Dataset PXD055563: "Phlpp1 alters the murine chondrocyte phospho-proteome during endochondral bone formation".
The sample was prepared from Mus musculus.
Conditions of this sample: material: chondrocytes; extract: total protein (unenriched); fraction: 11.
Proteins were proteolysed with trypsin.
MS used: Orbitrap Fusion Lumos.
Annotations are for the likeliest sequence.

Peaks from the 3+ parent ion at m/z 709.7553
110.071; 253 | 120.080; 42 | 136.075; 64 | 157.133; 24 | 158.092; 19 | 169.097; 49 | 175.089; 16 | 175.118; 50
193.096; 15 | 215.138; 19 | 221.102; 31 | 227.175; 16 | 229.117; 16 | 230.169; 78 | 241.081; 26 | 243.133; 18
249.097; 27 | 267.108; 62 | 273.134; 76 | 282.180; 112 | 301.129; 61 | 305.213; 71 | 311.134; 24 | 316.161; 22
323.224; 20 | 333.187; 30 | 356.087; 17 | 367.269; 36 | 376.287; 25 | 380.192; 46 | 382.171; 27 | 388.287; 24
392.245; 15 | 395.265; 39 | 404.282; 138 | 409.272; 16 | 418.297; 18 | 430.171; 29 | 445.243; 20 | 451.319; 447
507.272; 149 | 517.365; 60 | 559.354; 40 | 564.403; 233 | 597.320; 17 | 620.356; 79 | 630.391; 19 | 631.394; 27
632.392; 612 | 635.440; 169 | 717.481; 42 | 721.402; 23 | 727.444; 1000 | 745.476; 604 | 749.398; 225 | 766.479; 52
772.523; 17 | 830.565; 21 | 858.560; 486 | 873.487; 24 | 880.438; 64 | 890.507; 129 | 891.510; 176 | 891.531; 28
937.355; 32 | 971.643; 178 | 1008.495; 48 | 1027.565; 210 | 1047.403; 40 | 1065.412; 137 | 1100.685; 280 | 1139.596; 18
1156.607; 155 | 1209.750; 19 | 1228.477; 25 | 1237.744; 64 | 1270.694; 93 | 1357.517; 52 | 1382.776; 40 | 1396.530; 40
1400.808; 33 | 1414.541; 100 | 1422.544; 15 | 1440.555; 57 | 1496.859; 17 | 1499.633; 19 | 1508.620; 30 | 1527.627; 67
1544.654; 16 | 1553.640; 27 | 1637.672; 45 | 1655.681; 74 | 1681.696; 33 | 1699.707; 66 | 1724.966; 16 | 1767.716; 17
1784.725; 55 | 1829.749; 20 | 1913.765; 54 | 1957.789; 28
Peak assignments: 175.118 = y1, 333.187 = y3, 559.354 = y5, 630.391 = y6, 727.444 = y7, 890.507 = y8, 1027.565 = y9, 1156.607 = y10, 1382.776 = y12, 404.282 = b1, 517.365 = b2, 632.392 = b3, 745.476 = b4, 858.560 = b5, 971.643 = b6, 1100.685 = b7, 1237.744 = b8, 1400.808 = b9, 158.092 = y1-NH3, 316.161 = y3-NH3, 873.487 = y8-NH3, 376.287 = a1, 717.481 = a4, 830.565 = a5, 1209.750 = a8, 169.097 = PA internal, 215.138 = IT internal, 227.175 = IL internal, 229.117 = LD internal, 243.133 = LE internal, 249.097 = EH-H2O internal, 267.108 = EH internal, 273.134 = HY-CO internal, 282.180 = PAL internal, 301.129 = HY internal, 380.192 = LEH internal, 395.265 = PALI internal, 430.171 = EHY internal, 445.243 = YPAL internal, 110.071 = imm(H), 136.075 = imm(Y), 305.213 = cleaved tag
Matches:
1) [TMTpro]-VLDILLEHYPALITGR, very high
PTMs: a TMTpro tag on the N-terminus | Elemental formula: C93[13C]7H164N22[15N]2O26 | Calculated mass: 2126.2424 Da | Mass error: +0.8 ppm | Share of listed intensity explained: 61% | Bonds covered: 13 of 15 | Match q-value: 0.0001 | Protein match: Testis-expressed protein 10 (Tex10, Q3URQ0) | Position in protein: 163-178